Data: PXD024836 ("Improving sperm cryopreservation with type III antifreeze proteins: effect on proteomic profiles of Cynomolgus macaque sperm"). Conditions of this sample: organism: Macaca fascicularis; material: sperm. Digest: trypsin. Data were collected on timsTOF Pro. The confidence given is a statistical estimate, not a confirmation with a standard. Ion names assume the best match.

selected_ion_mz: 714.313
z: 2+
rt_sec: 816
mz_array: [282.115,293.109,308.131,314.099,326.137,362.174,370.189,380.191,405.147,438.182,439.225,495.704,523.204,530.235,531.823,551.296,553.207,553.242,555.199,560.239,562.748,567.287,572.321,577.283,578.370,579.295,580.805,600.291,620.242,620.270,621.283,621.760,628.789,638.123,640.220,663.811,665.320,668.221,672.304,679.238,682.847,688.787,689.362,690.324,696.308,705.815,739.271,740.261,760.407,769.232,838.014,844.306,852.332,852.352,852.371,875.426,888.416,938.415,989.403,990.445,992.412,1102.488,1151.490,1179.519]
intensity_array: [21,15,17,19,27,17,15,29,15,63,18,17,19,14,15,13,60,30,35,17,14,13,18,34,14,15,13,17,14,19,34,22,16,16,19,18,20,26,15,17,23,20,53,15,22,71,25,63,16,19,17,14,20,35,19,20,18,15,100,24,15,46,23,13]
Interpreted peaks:
y3	438.182
y4	553.207
y5	668.221
y6	739.271
y7	852.352
y8	989.403
y9	1102.488
y10^2	620.270
b3	326.137
b4	439.225
b6	689.362
b7	760.407
b8	875.426
b9	990.445
b3-H2O	308.131
parent-NH3^2	705.815
Best hit: STHLHLADDC[Carbamidomethyl]MK, very high, 99%
PTMs: carbamidomethylation on C10
Theoretical neutral mass: 1426.6333 Da
Bond coverage: 8 of 11
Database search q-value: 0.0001
Residues whose order the peaks leave open: S1-T2, C10-K12